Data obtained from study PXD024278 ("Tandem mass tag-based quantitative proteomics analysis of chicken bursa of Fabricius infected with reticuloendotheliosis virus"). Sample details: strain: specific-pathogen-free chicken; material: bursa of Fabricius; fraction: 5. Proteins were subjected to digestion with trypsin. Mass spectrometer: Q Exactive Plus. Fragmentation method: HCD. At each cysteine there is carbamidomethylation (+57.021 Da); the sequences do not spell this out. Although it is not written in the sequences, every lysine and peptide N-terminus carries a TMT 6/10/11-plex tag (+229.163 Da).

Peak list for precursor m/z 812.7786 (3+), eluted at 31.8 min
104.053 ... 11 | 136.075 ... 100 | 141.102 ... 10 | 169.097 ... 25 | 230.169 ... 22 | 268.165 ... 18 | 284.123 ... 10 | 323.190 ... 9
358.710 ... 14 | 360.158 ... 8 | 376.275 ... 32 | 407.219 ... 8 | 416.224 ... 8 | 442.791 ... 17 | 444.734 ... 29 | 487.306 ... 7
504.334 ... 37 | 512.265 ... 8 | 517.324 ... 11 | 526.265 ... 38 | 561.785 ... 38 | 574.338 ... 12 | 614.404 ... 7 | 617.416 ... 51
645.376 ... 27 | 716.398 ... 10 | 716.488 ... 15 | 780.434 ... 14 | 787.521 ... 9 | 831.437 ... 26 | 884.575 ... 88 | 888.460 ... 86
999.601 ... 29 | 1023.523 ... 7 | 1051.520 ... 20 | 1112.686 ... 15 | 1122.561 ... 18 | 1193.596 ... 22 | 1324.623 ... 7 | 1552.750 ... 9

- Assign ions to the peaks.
  * 104.053 = M immonium
* 136.075 = Y immonium
* 141.102 = internal PA-CO
* 169.097 = internal PA
* 230.169 = cleaved tag
* 268.165 = internal PAV
* 284.123 = internal DPA
* 360.158 = internal MLD
* 376.275 = y1
* 442.791 = y6 2+
* 487.306 = y2-NH3
* 504.334 = y2
* 574.338 = b4
* 617.416 = y3
* 645.376 = b5
* 716.488 = y4
* 787.521 = y5
* 831.437 = b7
* 884.575 = y6
* 888.460 = b8
* 999.601 = y7
* 1023.523 = a9
* 1051.520 = b9
* 1112.686 = y8
* 1122.561 = b10
* 1193.596 = b11
* 1552.750 = b14

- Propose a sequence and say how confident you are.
  SSIGAADGYAAMLDPAVLQK
How sure: 99%
Alternatives: none

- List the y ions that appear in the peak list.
  y1, y2, y3, y4, y5, y6, y7 and y8.

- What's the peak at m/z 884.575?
  The peak at m/z 884.575 is assigned to y6, which represents the last 6 residues (PAVLQK), charge 1+.

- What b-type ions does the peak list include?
  b4, b5, b7, b8, b9, b10, b11 and b14.

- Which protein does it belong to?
  Nuclear receptor corepressor 2 (NCOR2, A0A8V1A155), residues 1896 to 1915.